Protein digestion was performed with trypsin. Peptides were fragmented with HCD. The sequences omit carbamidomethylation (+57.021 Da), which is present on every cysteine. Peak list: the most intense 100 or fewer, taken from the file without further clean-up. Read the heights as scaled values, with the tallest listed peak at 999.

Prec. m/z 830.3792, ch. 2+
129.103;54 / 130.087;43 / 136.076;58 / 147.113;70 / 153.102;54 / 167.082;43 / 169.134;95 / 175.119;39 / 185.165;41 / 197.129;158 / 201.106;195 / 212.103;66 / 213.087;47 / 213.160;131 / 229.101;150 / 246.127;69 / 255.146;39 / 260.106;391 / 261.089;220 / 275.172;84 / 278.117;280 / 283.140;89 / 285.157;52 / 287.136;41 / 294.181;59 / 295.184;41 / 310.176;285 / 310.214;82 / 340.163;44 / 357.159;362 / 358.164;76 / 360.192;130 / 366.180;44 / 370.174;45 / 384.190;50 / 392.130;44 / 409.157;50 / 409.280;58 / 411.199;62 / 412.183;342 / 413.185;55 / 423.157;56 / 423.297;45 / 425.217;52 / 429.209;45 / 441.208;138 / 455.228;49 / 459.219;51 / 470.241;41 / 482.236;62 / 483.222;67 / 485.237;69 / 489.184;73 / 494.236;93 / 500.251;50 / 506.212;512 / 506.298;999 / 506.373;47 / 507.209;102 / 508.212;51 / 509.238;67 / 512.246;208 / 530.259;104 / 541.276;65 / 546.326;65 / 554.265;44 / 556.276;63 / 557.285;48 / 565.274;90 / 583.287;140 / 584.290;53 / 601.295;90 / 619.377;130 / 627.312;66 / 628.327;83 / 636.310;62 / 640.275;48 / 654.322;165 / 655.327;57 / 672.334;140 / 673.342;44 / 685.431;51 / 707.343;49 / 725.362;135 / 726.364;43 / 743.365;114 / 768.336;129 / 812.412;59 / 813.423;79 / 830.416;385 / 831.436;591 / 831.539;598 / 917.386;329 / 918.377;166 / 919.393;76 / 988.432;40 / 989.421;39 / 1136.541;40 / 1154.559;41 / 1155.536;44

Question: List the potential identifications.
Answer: TTGGAAAAAAPGGAEPMQM (0.99)

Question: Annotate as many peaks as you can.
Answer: 212.10 = internal PGG | 260.11 = y2-H2O | 261.09 = y2-NH3 | 278.12 = y2 | 283.14 = internal APGG | 285.16 = internal AAAA | 287.14 = internal TGGA | 357.16 = internal PMQ | 358.16 = internal PMQ isotope | 370.17 = b5-H2O | 392.13 = y3-NH3 | 409.16 = y3 | 412.18 = internal PGGAE | 413.19 = internal PGGAE isotope | 441.21 = b6-H2O | 459.22 = b6 | 489.18 = y4-NH3 | 506.21 = y4 | 509.24 = internal PGGAEP | 512.25 = b7-H2O | 530.26 = b7 | 583.29 = b8-H2O | 584.29 = b8-H2O isotope | 601.30 = b8 | 654.32 = b9-H2O | 655.33 = b9-H2O isotope | 672.33 = b9 | 673.34 = b9 isotope | 725.36 = b10-H2O | 726.36 = b10-H2O isotope | 743.37 = b10 | 917.39 = y9 | 988.43 = y10 | 1136.54 = b15-H2O | 1154.56 = b15

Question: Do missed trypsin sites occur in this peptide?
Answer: No.

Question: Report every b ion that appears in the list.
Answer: b6, b7, b8, b9, b10 and b15.

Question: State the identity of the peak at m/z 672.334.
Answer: The peak at m/z 672.334 is assigned to b9, which represents the first 9 residues (TTGGAAAAA), charge 1+.

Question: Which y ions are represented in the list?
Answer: y2, y3, y4, y9 and y10.